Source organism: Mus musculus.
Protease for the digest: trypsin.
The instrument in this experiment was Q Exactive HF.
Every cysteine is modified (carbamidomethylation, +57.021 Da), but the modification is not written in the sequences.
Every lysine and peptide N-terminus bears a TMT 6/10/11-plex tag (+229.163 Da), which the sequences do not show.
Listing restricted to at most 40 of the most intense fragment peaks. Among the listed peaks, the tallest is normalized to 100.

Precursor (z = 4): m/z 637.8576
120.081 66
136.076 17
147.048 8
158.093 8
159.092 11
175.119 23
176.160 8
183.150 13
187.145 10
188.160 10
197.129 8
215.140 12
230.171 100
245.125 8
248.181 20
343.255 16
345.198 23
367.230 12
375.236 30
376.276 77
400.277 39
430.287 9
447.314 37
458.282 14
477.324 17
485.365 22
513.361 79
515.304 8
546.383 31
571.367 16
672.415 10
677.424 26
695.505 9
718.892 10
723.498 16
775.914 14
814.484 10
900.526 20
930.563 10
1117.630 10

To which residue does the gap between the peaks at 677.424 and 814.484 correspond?
Spacing 137.060 -> histidine (H), residue mass 137.059.

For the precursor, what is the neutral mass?
The expression (m/z − 1.00728) × 4 evaluates to 2547.401 Da.

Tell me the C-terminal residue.
K (lysine).

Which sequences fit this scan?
{"IGIPLFGEQHDNIAHMVAK": "99%"}

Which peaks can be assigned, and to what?
cleaved tag = 230.171, b3 = 513.361, y1 = 376.276, imm(F) = 120.081, b2 = 400.277, y2 = 447.314, y3 = 546.383, y4 = 677.424, a3 = 485.365, b5 = 723.498, b1 = 343.255, b12^2 = 775.914, b11^2 = 718.892, y5 = 814.484, a5 = 695.505, y2-NH3 = 430.287

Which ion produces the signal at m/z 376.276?
Assignment for m/z 376.276: y1, i.e. the last residue (K), charge 1+.

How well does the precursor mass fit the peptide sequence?
m/z (calc) = 637.8582; error = -1.0 ppm.

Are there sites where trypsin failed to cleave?
Zero.